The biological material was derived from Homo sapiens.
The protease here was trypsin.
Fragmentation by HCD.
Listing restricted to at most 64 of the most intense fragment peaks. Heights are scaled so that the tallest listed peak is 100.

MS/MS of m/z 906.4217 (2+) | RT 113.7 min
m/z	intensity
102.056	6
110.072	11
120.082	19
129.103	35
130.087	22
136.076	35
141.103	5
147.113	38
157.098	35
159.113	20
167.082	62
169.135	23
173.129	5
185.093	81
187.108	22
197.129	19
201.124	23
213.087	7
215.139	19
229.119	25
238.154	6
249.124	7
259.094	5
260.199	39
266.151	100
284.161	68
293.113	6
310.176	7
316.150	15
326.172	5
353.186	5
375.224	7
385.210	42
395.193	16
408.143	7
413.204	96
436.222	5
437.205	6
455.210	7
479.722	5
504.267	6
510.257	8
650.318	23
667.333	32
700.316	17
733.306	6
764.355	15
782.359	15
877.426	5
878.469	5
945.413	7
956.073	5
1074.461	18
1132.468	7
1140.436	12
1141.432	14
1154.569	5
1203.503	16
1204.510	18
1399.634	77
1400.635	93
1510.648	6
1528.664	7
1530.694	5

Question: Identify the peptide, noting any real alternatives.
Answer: PSVEPVEEYDYEDLK (confident, 99%)

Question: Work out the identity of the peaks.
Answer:
102.056  E immonium
129.103  y1-H2O+
130.087  y1-NH3+
136.076  Y immonium
147.113  y1+
157.098  a2+
159.113  SV-CO internal
167.082  b2-H2O+
169.135  PV-CO internal
185.093  b2+
187.108  SV internal
197.129  PV internal
201.124  VE-CO internal
229.119  VE internal
259.094  EE internal
260.199  y2+
266.151  b3-H2O+
284.161  b3+
293.113  EY internal
316.150  SVE internal
326.172  VEP internal
375.224  y3+
385.210  a4+
395.193  b4-H2O+
408.143  EYD internal
413.204  b4+
504.267  y4+
510.257  b5+
667.333  y5+
700.316  y11++
733.306  PVEEYD internal
764.355  y6-H2O+
782.359  y6+
945.413  y7+
1074.461  y8+
1203.503  y9+
1204.510  y9+ iso1
1399.634  y11+
1400.635  y11+ iso1
1510.648  y12-H2O+
1528.664  y12+

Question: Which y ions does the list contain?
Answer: y1, y2, y3, y4, y5, y6, y7, y8, y9, y11 and y12.

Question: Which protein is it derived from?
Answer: HBS1-like protein (HBS1L, Q9Y450), residues 48 to 62.

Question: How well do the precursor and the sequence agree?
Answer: Compared with the calculated m/z (906.4147), the error amounts to +7.7 ppm.

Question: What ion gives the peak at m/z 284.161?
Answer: m/z: 284.161 | Ion: b3+ | Description: the first 3 residues (PSV), charge 1+